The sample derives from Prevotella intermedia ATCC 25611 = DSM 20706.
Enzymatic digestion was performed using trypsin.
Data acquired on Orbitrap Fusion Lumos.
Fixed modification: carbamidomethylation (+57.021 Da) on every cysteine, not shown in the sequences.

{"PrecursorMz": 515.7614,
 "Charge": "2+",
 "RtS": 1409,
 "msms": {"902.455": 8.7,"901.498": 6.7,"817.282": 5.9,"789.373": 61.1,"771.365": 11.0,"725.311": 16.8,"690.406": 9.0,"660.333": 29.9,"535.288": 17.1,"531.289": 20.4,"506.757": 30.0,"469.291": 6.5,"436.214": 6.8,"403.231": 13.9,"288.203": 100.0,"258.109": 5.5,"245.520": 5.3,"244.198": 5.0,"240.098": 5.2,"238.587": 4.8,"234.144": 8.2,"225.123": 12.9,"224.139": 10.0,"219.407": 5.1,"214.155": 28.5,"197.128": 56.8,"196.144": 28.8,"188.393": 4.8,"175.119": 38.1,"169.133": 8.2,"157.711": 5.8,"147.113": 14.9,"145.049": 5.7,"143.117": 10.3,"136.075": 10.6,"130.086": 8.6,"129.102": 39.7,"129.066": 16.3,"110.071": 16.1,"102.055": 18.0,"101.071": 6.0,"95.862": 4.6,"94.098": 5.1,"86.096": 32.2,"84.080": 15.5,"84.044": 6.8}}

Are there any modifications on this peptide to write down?
None.

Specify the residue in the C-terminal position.
Arginine, i.e. R.

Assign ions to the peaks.
  84.044 imm(E-H2O)
  86.096 imm(L/I)
  101.071 a(1)
  102.055 imm(E)
  175.119 y(1)
  214.155 a(2)
  224.139 b(2)-H2O
  225.123 b(2)-NH3
  240.098 internal EQ-H2O
  258.109 internal EQ
  288.203 y(2)
  403.231 y(3)
  506.757 precursor-H2O++
  531.289 y(4)
  660.333 y(5)
  725.311 b(6)-H2O
  771.365 y(6)-H2O
  789.373 y(6)
  902.455 y(7)

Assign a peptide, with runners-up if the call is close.
QIEEQDIR (prob. 99%)

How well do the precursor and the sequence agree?
The error is -0.8 ppm relative to the theoretical m/z of 515.7618.